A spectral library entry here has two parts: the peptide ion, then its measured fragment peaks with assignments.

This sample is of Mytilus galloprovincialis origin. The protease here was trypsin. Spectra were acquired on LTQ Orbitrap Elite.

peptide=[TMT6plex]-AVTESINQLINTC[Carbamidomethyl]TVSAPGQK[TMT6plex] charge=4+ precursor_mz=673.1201
(892.454) 1.00
(793.383) 0.96
(658.408) 0.93 y4
(584.360) 0.92
(717.397) 0.71 b5
(402.255) 0.60
(261.269) 0.56
(1126.549) 0.53
(715.401) 0.52
(556.365) 0.49
(120.081) 0.49
(564.314) 0.48
(561.356) 0.43 y3
(251.248) 0.42
(255.261) 0.38
(257.255) 0.38
(944.525) 0.35 b7
(1371.633) 0.32
(830.485) 0.31 b6
(699.388) 0.31 b5-H2O
(1240.596) 0.28
(1039.522) 0.27
(175.119) 0.25
(630.367) 0.24 b4
(104.053) 0.23
(816.472) 0.21 y6
(376.276) 0.21 y1
(471.276) 0.21
(679.341) 0.20
(730.450) 0.18
(916.474) 0.18
(230.170) 0.15 intact tag
(155.118) 0.15
(898.465) 0.14
(1223.579) 0.14
(802.486) 0.14 a6
(451.231) 0.14
(646.360) 0.12
(443.282) 0.12
(434.204) 0.12
(400.277) 0.12 b2
(501.325) 0.11 b3
(110.071) 0.11
(301.208) 0.11 b1
(216.098) 0.10
(304.162) 0.10
(1743.884) 0.10
(329.147) 0.10
(804.350) 0.10
(1072.582) 0.09 b8
(1466.333) 0.09
(829.443) 0.09
(243.109) 0.09
(202.083) 0.09
(1395.760) 0.09 b11-NH3
(246.091) 0.09
(1738.567) 0.09
(1185.661) 0.08 b9
(937.692) 0.08
(201.124) 0.07
(184.072) 0.07
(198.088) 0.07
(504.336) 0.07 y2
(263.594) 0.07
Probability correct: 0.99

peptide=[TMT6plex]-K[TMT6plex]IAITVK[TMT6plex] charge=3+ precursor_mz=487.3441
(251.247) 1.00
(261.269) 0.80
(255.261) 0.77
(257.255) 0.60
(259.274) 0.40
(230.170) 0.28 intact tag
(576.393) 0.25 y3
(760.513) 0.19 y5
(376.277) 0.15 y1
(459.312) 0.12
(1151.779) 0.11
(1144.768) 0.11
(873.591) 0.10 y6
(475.345) 0.10 y2
(771.548) 0.09 b3
(689.477) 0.09 y4
(1149.783) 0.09
(110.071) 0.08
(400.276) 0.08
(1143.755) 0.07
(259.262) 0.06
(1147.760) 0.06
(884.632) 0.06 b4
(700.511) 0.05 b2
(616.429) 0.05
(1074.735) 0.04
(695.437) 0.04
(730.515) 0.04 p²⁺
(1351.011) 0.04
(1424.397) 0.04
(985.672) 0.04 b5
(865.613) 0.04
(652.447) 0.04
(728.510) 0.03
(248.180) 0.03
(587.427) 0.03 b1
(1270.339) 0.03
(1447.606) 0.03
(358.228) 0.03
(222.157) 0.03
(457.297) 0.03
(132.141) 0.03
(1357.971) 0.03
(615.372) 0.03
(1084.740) 0.03 b6
(159.091) 0.03
(1072.289) 0.03
(136.076) 0.03
(642.056) 0.03
(857.641) 0.03
(881.568) 0.03
(712.947) 0.03
(750.600) 0.02
(175.119) 0.02
(615.424) 0.02
(435.859) 0.02
(724.331) 0.02
(644.367) 0.02
(543.388) 0.02
(567.811) 0.02
(836.563) 0.02
(220.150) 0.02
(173.149) 0.02
(267.334) 0.02
Probability correct: 0.99